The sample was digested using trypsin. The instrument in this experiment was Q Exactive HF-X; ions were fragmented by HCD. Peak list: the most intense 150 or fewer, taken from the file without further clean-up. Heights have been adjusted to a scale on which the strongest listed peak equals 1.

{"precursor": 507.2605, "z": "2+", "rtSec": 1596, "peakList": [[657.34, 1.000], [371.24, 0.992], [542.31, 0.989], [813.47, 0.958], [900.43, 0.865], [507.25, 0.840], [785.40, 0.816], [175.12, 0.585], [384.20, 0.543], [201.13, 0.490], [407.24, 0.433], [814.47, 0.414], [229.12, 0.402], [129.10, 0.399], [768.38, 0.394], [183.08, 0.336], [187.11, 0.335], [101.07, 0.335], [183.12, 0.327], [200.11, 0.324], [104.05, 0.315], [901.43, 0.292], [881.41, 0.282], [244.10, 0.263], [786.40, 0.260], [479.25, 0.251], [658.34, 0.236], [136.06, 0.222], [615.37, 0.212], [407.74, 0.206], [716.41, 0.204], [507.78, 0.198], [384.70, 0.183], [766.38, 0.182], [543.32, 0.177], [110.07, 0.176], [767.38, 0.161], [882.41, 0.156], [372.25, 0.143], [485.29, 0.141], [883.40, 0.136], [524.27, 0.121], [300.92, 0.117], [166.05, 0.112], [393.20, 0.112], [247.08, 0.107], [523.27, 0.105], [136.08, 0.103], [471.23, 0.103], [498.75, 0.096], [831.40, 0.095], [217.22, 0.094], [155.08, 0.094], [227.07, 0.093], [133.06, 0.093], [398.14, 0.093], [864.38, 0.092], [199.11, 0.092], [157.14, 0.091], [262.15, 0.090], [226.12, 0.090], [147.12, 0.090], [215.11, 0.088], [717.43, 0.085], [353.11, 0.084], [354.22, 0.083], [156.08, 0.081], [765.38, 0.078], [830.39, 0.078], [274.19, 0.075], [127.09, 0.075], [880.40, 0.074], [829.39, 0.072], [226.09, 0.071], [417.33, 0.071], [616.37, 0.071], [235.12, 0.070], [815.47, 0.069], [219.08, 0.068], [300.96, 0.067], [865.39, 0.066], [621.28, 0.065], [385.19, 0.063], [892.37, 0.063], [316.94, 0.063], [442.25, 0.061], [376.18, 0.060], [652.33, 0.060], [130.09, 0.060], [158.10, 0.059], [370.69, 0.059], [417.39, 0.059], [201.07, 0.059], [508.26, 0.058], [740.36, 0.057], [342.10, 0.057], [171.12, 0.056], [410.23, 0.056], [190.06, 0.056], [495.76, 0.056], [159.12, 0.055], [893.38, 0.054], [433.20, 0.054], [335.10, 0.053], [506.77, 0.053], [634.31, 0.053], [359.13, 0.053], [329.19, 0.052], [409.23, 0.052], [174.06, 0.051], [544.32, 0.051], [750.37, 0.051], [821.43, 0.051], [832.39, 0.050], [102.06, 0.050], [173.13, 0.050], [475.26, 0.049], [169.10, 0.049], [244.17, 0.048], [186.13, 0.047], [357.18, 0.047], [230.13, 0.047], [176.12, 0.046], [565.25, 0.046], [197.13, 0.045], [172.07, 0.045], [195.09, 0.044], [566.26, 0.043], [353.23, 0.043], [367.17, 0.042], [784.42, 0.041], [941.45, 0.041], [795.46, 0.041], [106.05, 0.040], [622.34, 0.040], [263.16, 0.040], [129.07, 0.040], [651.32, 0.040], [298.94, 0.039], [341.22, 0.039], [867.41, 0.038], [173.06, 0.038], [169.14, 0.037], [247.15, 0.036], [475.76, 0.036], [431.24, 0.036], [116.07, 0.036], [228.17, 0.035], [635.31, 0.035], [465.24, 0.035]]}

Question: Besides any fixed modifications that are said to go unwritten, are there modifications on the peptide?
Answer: Yes, as follows: deamidation on N4.

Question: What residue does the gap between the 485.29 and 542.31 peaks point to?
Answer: A difference of 57.02 is observed; it matches glycine (G), residue mass 57.02.

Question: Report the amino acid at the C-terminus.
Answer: Arginine (R).

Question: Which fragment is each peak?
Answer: 175.12 y1 +R, 274.19 y2 +V, 371.24 y3 +P, 485.29 y4 +N, 542.31 y5 +G, 657.34 y6 +N[Deamidated], 785.40 y7 +Q, 393.20 y7(2+), 900.43 y8 +D, 229.12 b2 +LD, 357.18 b3 +Q, 158.10 y1-NH3, 353.23 y3-H2O, 354.22 y3-NH3, 768.38 y7-NH3, 883.40 y8-NH3, 201.13 a2, 329.19 a3, 498.75 precursor-NH3(2+), 359.13 internal-DQN[Deamidated], 101.07 immonium Q, 176.12 y1+i, 230.13 b2+i, 372.25 y3+i, 543.32 y5+i, 544.32 y5+2i, 658.34 y6+i, 786.40 y7+i, 901.43 y8+i

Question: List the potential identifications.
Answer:
* LDQN[Deamidated]GNPVR (confident)

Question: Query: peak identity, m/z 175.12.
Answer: The ion y1 gives the peak at m/z 175.12; it corresponds to the last residue (R), charge 1+.

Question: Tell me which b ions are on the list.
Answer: b2 and b3.

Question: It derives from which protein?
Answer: Ribose-5-phosphate isomerase A (rpiA, A0ABS7V1B4, Leuconostoc gelidum), residues 160 to 168; the same sequence is also encoded elsewhere (other genes: 1).

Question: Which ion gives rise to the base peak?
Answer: That peak, m/z 657.34, is y6: the last 6 residues (NGNPVR), charge 1+.